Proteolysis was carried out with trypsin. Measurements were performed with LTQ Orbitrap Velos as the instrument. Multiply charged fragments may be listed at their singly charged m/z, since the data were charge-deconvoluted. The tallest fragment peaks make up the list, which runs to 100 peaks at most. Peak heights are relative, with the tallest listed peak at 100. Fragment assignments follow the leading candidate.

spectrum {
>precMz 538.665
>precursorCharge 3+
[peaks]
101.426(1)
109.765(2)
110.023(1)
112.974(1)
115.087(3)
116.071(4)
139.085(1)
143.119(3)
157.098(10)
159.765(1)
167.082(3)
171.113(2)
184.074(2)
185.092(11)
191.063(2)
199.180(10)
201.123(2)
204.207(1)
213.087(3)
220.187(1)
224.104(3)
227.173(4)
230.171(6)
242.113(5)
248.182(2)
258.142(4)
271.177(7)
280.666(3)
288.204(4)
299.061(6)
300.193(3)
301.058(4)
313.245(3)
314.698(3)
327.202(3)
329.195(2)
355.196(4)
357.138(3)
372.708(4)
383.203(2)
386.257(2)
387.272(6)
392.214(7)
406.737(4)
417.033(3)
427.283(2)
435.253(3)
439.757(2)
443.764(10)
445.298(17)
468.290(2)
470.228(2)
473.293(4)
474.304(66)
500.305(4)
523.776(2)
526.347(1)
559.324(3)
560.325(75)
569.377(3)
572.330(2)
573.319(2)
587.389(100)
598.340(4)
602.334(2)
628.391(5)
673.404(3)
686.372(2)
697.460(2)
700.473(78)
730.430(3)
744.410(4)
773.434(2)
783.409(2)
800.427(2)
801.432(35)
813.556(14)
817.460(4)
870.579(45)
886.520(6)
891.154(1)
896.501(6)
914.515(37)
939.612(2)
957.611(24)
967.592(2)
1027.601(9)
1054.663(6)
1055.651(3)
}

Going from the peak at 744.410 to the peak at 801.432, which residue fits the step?
The step is 57.022; glycine (G) has residue mass 57.021 and matches it.

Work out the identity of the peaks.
{"288.204": "y2 +IR", "387.272": "y3 +V", "474.304": "y4 +S", "587.389": "y5 +I", "700.473": "y6 +L", "813.556": "y7 +L", "870.579": "y8 +G", "957.611": "y9 +S", "1054.663": "y10 +P", "445.298": "b2 +SK[+229.1629]", "560.325": "b3 +D", "280.666": "b3++", "329.195": "b4++ +P", "744.410": "b5 +S", "372.708": "b5++", "801.432": "b6 +G", "914.515": "b7 +L", "1027.601": "b8 +L", "271.177": "y2-NH3", "569.377": "y5-H2O", "427.283": "b2-H2O", "392.214": "b6-H2O++", "896.501": "b7-H2O", "773.434": "a6", "886.520": "a7", "143.119": "int. GL-CO", "157.098": "int. PS-CO", "167.082": "int. PS-H2O", "171.113": "int. GL", "185.092": "int. PS", "201.123": "int. IS", "213.087": "int. DP", "224.104": "int. PSG-H2O", "242.113": "int. PSG", "300.193": "int. ISV", "355.196": "int. PSGL", "357.138": "int. DPSG", "473.293": "int. K[+229.1629]D", "230.171": "whole tag"}

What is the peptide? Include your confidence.
SK[+229.1629]DPSGLLISVIR
Confidence: 99%